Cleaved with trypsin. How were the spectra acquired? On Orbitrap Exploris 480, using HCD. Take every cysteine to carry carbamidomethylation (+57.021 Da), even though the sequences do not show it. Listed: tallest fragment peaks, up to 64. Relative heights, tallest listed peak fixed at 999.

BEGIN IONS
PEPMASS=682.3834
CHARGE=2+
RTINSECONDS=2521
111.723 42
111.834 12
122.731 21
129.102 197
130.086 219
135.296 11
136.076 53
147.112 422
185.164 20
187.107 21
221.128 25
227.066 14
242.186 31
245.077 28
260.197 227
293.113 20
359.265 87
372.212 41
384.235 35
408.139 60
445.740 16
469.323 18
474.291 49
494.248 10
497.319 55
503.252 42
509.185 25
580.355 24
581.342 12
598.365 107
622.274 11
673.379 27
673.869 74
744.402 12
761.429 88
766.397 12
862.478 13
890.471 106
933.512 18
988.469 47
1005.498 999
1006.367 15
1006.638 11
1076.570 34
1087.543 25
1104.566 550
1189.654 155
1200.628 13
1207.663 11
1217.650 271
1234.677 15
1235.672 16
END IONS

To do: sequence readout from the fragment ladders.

Converting the precursor at m/z 682.3834 (2+) to neutral mass gives 1362.752 Da.

From the C-terminus, the y series, with water plus one proton (19.018) as its origin:
y1 147.112: +128.094 = K
y2 260.197: +113.085 = L/I
y3 359.265: +99.068 = V
y4 474.291: +115.026 = D
y6 766.397: +292.106 = a gap (could be E + Y, in either order)
y 1207.663: +441.266 = an unassigned stretch
The whole peptide (MH+) lies 156.10 above the last y ion, matching R

Stepping through the b ions from the N-terminus, beginning from a proton (1.007):
b 384.235: +383.228 = an unassigned stretch
b 497.319: +113.084 = L/I
b 598.365: +101.046 = T
b 761.429: +163.064 = Y
b 890.471: +129.042 = E
b 1005.498: +115.027 = D
b 1104.566: +99.068 = V
b 1217.650: +113.084 = L/I
The last b ion falls 128.10 short of MH+ minus water, which corresponds to K

Across the two ladders, b 384.235 to the complement of y 1207.663: 227.13 = a gap (could be A + R, or L/I + N, or Q + V, in either order)

Reading, N- to C-terminus: R{227.13}LTYEDVLK (unresolved stretches are given as masses). L = Leu or Ile.

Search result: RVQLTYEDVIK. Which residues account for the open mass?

- VQ: calculated 227.127, observed 227.13
Whole peptide: calculated 1362.751 Da, measured 1362.752.

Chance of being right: 99%
Marked peaks: 129.102 (y1-H2O) | 130.086 (y1-NH3) | 136.076 (imm. Y) | 147.112 (y1) | 227.066 (internal-ED-H2O) | 242.186 (y2-H2O) | 245.077 (internal-ED) | 260.197 (y2) | 293.113 (internal-YE) | 359.265 (y3) | 372.212 (b6-H2O²⁺) | 384.235 (b3) | 408.139 (internal-YED) | 445.740 (b7²⁺) | 469.323 (a4) | 474.291 (y4) | 494.248 (b8-H2O²⁺) | 497.319 (b4) | 503.252 (b8²⁺) | 509.185 (internal-TYED) | 580.355 (b5-H2O) | 581.342 (b5-NH3) | 598.365 (b5) | 673.379 (parent-H2O²⁺) | 673.869 (parent-NH3²⁺) | 744.402 (b6-NH3) | 761.429 (b6) | 766.397 (y6) | 862.478 (a7) | 890.471 (b7) | 988.469 (b8-NH3) | 1005.498 (b8) | 1076.570 (a9) | 1087.543 (b9-NH3) | 1104.566 (b9) | 1189.654 (y10-H2O) | 1200.628 (b10-NH3) | 1207.663 (y10) | 1217.650 (b10)